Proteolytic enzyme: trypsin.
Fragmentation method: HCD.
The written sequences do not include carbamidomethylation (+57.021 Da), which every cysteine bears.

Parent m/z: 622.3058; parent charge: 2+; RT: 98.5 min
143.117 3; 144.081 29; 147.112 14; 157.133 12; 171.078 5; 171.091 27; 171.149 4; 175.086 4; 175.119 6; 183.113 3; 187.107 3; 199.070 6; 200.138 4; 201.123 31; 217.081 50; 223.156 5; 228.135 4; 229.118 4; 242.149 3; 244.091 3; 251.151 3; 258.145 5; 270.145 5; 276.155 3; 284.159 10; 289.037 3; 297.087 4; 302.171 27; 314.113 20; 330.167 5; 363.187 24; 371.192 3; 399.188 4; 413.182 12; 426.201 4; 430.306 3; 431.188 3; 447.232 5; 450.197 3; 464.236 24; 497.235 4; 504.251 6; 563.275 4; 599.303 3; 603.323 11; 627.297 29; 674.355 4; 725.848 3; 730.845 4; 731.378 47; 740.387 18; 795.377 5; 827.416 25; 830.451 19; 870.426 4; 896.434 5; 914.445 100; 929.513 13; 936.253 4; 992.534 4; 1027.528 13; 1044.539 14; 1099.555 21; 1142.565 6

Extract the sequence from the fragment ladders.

Converting the precursor at m/z 622.3058 (2+) to neutral mass gives 1242.597 Da.

For the y series, read from the C-terminus and start from water plus a proton (19.018):
y1 147.112: +128.094 = K
y2 276.155: +129.043 = E
y3 363.187: +87.032 = S
y4 464.236: +101.049 = T
y5 627.297: +163.061 = Y
y6 740.387: +113.090 = L/I
y7 827.416: +87.029 = S
y8 914.445: +87.029 = S
y9 1027.528: +113.083 = L/I
y10 1142.565: +115.037 = perhaps D
Final y -> MH+: 101.04 = T

b series (read from the N-terminus; start 1.007, a proton):
b2 217.081: +216.074 = a gap that fits D + T, or E + S (order open)
b3 330.167: +113.086 = L/I

Partial sequence: T[115.037 Da]LSSLYTSEK. Read L as L or I.

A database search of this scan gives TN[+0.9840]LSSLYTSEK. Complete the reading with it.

115.037 = N[+0.9840] (calculated 115.027)
The whole peptide comes to 1242.598 Da, against 1242.597 measured.

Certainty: 0.99
Matched peaks: 147.112: y_1, 183.113: int(LS-H2O), 199.070: b_2-H2O, 201.123: int(LS), 217.081: b_2, 229.118: int(N[+0.9840]L), 258.145: y_2-H2O, 276.155: y_2, 302.171: a_3, 330.167: b_3, 363.187: y_3, 399.188: b_4-H2O, 464.236: y_4, 563.275: y_10-NH3²⁺, 599.303: b_6-H2O, 627.297: y_5, 740.387: y_6, 827.416: y_7, 896.434: y_8-H2O, 914.445: y_8, 1027.528: y_9, 1142.565: y_10